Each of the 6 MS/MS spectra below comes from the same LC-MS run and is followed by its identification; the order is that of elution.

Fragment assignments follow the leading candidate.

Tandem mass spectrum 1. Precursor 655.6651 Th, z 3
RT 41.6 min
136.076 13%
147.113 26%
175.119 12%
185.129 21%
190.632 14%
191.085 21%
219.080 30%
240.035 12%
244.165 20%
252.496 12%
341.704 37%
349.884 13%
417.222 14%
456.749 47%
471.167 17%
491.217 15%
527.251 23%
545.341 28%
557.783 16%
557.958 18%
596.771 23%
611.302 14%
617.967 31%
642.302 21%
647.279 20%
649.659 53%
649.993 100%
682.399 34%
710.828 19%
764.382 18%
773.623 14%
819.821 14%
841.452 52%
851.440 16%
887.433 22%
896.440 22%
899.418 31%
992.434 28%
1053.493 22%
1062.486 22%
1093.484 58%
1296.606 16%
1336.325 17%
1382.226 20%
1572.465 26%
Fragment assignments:
175.12 y1 +R
545.34 y4 +LKE
682.40 y5 +H
341.70 y5 2+
456.75 y7 2+ +TE
557.78 y9 2+ +SD
617.97 y15 3+
851.44 b7
1053.49 b9 +SD
527.25 b9 2+
642.30 b11 2+ +TE
710.83 b12 2+ +H
417.22 b7-H2O 2+
887.43 b15-NH3 2+
649.66 p-H2O 3+
649.99 p-NH3 3+
First choice: IHRDLSESDTEHLKER
Match confidence: strong
Alternative assignments: none found
Mods: none
Precursor mass error: +1.2 ppm
Precursor neutral mass: 1963.973 Da

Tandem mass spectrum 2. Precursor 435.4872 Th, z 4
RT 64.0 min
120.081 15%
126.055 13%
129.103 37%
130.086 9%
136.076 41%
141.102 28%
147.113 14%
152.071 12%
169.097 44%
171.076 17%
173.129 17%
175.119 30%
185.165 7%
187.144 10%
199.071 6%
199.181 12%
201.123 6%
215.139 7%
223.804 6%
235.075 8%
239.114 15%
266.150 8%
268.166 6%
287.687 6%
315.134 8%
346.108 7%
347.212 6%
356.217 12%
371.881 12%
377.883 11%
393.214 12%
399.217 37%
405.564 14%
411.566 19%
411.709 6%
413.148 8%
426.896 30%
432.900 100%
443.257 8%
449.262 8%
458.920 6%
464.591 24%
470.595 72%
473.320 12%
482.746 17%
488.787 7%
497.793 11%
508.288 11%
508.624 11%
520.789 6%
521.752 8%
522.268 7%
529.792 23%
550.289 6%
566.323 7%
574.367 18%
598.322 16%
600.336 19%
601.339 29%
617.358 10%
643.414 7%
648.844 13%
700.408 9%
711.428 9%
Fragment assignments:
175.12 y1 +R
473.32 y4 +GIK
574.37 y5 +T
287.69 y5 2+
711.43 y6 +H
356.22 y6 2+
529.79 y9 2+ +M(+15.99)TV
598.32 y10 2+ +H
399.22 y10 3+
648.84 y11 2+ +T
432.90 y11 3+
470.60 y12 3+ +L
508.29 y13 3+ +L
347.21 y6-H2O 2+
497.79 y9-CH4SO 2+
520.79 y9-H2O 2+
566.32 y10-CH4SO 2+
199.07 b2-H2O
508.62 y13 3+ M+1
First choice: ESLLTHM(+15.99)TVHTGIKR
Match confidence: very strong
Alternative assignments: none found
Mods: oxidation on M7
Precursor mass error: +0.1 ppm
Source protein: Zinc finger 30C (zf30C, O44122)
Position in protein: 643-657
Protein's organism: Drosophila melanogaster
Precursor neutral mass: 1737.920 Da

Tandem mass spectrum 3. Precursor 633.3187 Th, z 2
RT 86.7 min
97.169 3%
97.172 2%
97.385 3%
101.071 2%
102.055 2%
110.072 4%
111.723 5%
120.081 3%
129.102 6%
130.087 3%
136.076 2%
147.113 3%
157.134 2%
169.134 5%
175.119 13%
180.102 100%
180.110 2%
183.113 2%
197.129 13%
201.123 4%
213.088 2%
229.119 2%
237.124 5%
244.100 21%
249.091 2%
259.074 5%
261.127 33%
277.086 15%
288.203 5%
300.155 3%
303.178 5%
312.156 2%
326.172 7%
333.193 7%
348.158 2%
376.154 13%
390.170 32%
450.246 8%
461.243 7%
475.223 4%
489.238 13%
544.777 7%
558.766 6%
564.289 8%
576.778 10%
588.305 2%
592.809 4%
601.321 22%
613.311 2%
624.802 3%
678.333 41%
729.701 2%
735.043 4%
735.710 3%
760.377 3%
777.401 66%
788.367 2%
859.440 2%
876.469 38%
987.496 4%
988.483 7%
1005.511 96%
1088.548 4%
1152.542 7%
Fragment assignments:
175.12 y1 +R
303.18 y2 +Q
450.25 y3 +F
564.29 y4 +N
678.33 y5 +N
777.40 y6 +V
876.47 y7 +V
1005.51 y8 +E
1152.54 y9 +M(+15.99)
576.78 y9 2+
261.13 b2 +IM(+15.99)
390.17 b3 +E
489.24 b4 +V
588.31 b5 +V
760.38 y6-NH3
859.44 y7-NH3
987.50 y8-H2O
988.48 y8-NH3
1088.55 y9-CH4SO
544.78 y9-CH4SO 2+
197.13 b2-CH4SO
326.17 b3-CH4SO
461.24 a4
601.32 p-CH4SO 2+
624.80 p-NH3 2+
201.12 int(EV-CO)
229.12 int(EV)
249.09 int(M(+15.99)E-CO)
259.07 int(M(+15.99)E-H2O)
277.09 int(M(+15.99)E)
376.15 int(M(+15.99)EV)
475.22 int(M(+15.99)EVV)
101.07 immonium Q
102.06 immonium E
120.08 immonium F
First choice: IM(+15.99)EVVNNFQR
Match confidence: very strong
Alternative assignments: none found
Mods: oxidation on M2
Precursor mass error: -0.4 ppm
Source protein: Intermembrane lipid transfer protein Vps13 (Vps13, A1Z713)
Position in protein: 1028-1037
Protein's organism: Drosophila melanogaster
Precursor neutral mass: 1264.623 Da

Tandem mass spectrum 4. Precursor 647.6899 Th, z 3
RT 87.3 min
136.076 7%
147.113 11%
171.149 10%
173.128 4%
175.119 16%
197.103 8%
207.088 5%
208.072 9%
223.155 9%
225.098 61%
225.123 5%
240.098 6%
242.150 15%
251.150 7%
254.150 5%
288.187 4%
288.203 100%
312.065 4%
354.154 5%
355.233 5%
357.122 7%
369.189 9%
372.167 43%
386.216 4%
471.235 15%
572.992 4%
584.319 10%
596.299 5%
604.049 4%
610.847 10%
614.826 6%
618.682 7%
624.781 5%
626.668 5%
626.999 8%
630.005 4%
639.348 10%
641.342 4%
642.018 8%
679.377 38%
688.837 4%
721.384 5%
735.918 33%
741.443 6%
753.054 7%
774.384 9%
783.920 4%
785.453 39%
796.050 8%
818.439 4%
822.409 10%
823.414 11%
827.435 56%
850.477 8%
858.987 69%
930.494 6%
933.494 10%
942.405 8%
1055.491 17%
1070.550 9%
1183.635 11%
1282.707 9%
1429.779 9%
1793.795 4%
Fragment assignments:
175.12 y1 +R
288.20 y2 +I
610.85 y11 2+
679.38 y12 2+ +H
735.92 y13 2+ +L
785.45 y14 2+ +V
858.99 y15 2+ +F
572.99 y15 3+
618.68 y16 3+ +H
225.10 b2 +SH
372.17 b3 +F
471.24 b4 +V
584.32 b5 +L
721.38 b6 +H
827.44 b15 2+
850.48 y15-NH3 2+
207.09 b2-H2O
354.15 b3-H2O
197.10 a2
642.02 p-NH3 3+
223.16 int(LH-CO)
251.15 int(LH)
369.19 int(RPD)
First choice: SHFVLHSVVHAARPDIR
Match confidence: strong
Alternative assignments: none found
Mods: none
Precursor mass error: -0.7 ppm
Source protein: Protein hu-li tai shao (hts, Q02645)
Position in protein: 193-209
Protein's organism: Drosophila melanogaster
Precursor neutral mass: 1940.048 Da

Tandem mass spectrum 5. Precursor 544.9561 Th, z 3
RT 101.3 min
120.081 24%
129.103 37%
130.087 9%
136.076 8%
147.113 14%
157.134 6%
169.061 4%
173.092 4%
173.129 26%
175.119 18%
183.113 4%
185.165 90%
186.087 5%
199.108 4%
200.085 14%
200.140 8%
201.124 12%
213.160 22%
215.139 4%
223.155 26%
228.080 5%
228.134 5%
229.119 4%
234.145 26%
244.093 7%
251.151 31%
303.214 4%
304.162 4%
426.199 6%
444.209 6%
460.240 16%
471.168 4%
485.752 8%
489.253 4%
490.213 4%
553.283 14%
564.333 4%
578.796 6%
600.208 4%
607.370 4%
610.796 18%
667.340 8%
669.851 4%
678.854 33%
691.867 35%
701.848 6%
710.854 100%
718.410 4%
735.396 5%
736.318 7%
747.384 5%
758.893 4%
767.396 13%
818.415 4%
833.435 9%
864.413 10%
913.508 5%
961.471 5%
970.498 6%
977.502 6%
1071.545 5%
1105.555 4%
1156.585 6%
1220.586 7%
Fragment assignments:
147.11 y1 +K
234.15 y2 +S
460.24 y4 +PE
736.32 y6 +M(+15.99)E
864.41 y7 +K
977.50 y8 +I
489.25 y8 2+
1105.56 y10 +GA
553.28 y10 2+
1220.59 y11 +D
610.80 y11 2+
667.34 y12 2+ +I
710.85 y13 2+ +S
767.40 y14 2+ +I
213.16 b2 +VI
129.10 y1-H2O
130.09 y1-NH3
173.09 y3-H2O 2+
678.85 y13-CH4SO 2+
701.85 y13-H2O 2+
735.40 y14-CH4SO 2+
1156.59 b11-NH3
578.80 b11-NH3 2+
185.17 a2
173.13 int(IS-CO)
183.11 int(IS-H2O)
201.12 int(IS)
229.12 int(ID)
244.09 int(DGA)
First choice: VISIDGAIKM(+15.99)EPESK
Match confidence: very strong
Alternative assignments: none found
Mods: oxidation on M10
Precursor mass error: +1.5 ppm
Source protein: GST-containing FLYWCH zinc-finger protein (gfzf, Q6NP69)
Position in protein: 505-519
Protein's organism: Drosophila melanogaster
Precursor neutral mass: 1631.846 Da
Another precursor seems to contribute: HLPTLTHDELTTVR/3 at m/z 544.96, with y1 175.12, b2 251.15, y6 718.41, y7 833.44, y8 970.50, y9 1071.55

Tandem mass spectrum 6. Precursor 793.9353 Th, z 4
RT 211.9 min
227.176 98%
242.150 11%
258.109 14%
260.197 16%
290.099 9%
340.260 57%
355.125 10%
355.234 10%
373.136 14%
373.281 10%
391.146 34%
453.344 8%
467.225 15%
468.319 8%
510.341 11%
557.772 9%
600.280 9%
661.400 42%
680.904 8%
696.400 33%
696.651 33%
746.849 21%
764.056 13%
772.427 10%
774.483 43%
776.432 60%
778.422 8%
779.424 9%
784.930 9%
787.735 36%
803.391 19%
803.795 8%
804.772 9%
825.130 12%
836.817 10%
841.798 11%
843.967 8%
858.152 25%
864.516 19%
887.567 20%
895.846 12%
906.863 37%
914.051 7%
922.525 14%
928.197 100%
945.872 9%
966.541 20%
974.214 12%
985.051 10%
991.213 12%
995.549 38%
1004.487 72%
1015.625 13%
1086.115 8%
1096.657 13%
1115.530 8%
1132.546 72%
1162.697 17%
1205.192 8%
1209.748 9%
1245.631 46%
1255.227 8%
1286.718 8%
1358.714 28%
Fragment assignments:
260.20 y2 +LK
373.28 y3 +I
510.34 y4 +H
1096.66 y9
1209.75 y10 +L
864.52 y14 2+
914.05 y15 2+ +V
825.13 y20 3+
1286.72 y21 2+ +V
858.15 y21 3+
895.85 y22 3+ +I
928.20 y23 3+ +P
966.54 y24 3+ +D
995.55 y25 3+ +S
391.15 b4
258.11 b3-H2O
373.14 b4-H2O
290.10 int(SSD)
First choice: TSSDPIVM(+15.99)EQNKVYLNKLNM(+15.99)ILVHILK
Match confidence: very strong
Alternative assignments: none found
Mods: oxidation on M8 and oxidation on M20
Precursor mass error: +2.7 ppm
Source protein: Exportin-1 (emb, Q9TVM2)
Position in protein: 110-136
Protein's organism: Drosophila melanogaster
Precursor neutral mass: 3171.712 Da

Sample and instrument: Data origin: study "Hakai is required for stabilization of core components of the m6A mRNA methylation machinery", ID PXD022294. The sample derives from Drosophila melanogaster. Sample conditions: strain: S2R+; material: cells; genotype: control knockdown (lacZ dsRNA). Enzyme used for proteolysis: trypsin. The fragmentation method was HCD, and the measurements were made on Q Exactive Plus.